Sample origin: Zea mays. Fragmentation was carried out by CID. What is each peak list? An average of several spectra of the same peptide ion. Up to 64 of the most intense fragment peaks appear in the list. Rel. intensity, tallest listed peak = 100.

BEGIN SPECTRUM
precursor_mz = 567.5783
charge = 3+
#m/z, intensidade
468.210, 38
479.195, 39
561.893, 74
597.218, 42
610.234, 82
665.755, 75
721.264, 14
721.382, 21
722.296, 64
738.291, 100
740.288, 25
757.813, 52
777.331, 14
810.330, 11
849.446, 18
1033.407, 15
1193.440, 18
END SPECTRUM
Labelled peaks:
479.195,y4
610.234,y5 +M
738.291,y6 +Q
1033.407,y9 +SAH
1193.440,y10 +C(cam)
597.218,y10^2+
665.755,y11^2+ +H
722.296,y12^2+ +L
757.813,y13^2+ +A
721.264,y6-NH3
561.893,parent-NH3^3+
Matches:
#1 WALHC(cam)SAHQMGSC(cam)R - 99%
Modifications: carbamidomethylation on C5 and carbamidomethylation on C13; Chemical formula: C69H105N25O20S3; Calculated monoisotopic mass: 1699.7130 Da; Intensity explained: 82%; Cleavages seen: 8 of 13; Order taken from the database: S6-H8, G11-R14